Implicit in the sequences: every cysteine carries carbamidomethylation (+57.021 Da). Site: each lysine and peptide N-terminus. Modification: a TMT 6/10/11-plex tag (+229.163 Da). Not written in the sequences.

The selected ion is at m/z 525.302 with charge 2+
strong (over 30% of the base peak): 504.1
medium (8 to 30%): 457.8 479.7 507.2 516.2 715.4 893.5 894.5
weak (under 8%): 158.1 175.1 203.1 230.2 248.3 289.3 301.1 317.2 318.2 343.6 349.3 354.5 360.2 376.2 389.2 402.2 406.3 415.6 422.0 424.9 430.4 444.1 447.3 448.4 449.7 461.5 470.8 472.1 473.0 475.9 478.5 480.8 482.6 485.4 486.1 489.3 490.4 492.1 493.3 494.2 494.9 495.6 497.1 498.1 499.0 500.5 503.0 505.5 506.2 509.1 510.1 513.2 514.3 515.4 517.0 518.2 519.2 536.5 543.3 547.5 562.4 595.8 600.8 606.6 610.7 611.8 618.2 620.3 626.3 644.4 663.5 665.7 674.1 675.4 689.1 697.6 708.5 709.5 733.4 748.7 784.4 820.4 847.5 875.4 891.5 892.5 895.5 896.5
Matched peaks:
175.1: y1 +R
507.2: y4 +TAC
620.3: y5 +L
733.4: y6 +L
317.2: b1 +S
430.4: b2 +L
543.3: b3 +L
644.4: b4 +T
389.2: y3-NH3
489.3: y4-H2O
626.3: b4-H2O
847.5: a6
715.4: b5 or y6-H2O
516.2: precursor-H2O++
Call: SLLTACR
Match probability: 99%
Mods: only the fixed ones
Molecular formula: C41[13C]4H81N12[15N]O13S
Monoisotopic mass: 1048.5902 Da
Backbone bonds with an ion: 5 of 6
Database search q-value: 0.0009
Species: Paratrimastix pyriformis

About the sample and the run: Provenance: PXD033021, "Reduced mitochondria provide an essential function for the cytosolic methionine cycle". The sample was sourced from Paratrimastix pyriformis. Sample details: material: cells; tmt channels: differential centrifugation subcellular fractions (LOPIT). Enzymatic digestion was performed using trypsin. How were the spectra acquired? On Orbitrap Fusion, using CID. Fragment tolerance: 0.5 m/z.